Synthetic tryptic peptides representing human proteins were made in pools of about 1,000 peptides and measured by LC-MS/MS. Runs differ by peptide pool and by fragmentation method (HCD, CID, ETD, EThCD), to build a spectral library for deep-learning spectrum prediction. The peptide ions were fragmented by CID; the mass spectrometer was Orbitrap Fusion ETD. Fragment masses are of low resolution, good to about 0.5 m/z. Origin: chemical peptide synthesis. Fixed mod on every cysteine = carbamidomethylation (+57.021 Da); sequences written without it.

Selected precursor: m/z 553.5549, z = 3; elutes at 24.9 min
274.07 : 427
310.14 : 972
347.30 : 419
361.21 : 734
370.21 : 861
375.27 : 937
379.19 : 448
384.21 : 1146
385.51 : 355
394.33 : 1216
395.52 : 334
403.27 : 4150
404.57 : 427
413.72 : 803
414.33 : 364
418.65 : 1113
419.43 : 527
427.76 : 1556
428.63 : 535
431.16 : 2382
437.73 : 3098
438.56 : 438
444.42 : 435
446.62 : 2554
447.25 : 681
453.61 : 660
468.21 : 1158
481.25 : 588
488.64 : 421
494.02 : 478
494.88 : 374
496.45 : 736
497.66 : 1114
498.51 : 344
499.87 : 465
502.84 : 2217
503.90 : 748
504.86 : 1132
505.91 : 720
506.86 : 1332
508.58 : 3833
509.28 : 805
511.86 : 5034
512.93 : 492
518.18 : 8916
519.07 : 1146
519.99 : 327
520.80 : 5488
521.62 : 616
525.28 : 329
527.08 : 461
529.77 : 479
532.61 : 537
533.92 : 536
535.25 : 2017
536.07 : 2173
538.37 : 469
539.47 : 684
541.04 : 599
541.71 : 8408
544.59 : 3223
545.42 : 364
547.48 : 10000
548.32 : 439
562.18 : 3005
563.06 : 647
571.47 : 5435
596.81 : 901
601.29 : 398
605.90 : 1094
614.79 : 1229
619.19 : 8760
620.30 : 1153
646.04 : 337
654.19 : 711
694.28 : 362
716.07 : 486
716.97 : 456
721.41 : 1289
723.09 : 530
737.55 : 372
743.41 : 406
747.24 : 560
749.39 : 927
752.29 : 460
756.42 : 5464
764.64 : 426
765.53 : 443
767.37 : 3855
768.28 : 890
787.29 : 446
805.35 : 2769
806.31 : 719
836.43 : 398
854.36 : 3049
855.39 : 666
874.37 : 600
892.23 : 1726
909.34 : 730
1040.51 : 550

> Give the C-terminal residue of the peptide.
Histidine, H.

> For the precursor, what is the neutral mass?
1657.643 Da. Working: subtract the proton mass 1.00728 from the m/z, then multiply by 3.

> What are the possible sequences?
AQHDDSLSWTSCDH [99%]

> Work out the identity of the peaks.
310.14 -> y5^2, 375.27 -> b7-H2O^2, 384.21 -> b7^2, 403.27 -> y6^2, 418.65 -> b8-H2O^2, 427.76 -> b8^2, 431.16 -> y3, 446.62 -> y7^2, 511.86 -> b9-H2O^2, 518.18 -> y4, 519.07 -> y4 isotope, 520.80 -> b9^2, 571.47 -> b10^2, 605.90 -> b11-H2O^2, 614.79 -> b11^2, 619.19 -> y5, 620.30 -> y5 isotope, 654.19 -> b6, 721.41 -> y12-H2O^2, 752.29 -> b13^2, 767.37 -> b7, 768.28 -> b7 isotope, 787.29 -> y6-H2O, 805.35 -> y6, 806.31 -> y6 isotope, 854.36 -> b8, 855.39 -> b8 isotope, 892.23 -> y7, 1040.51 -> b9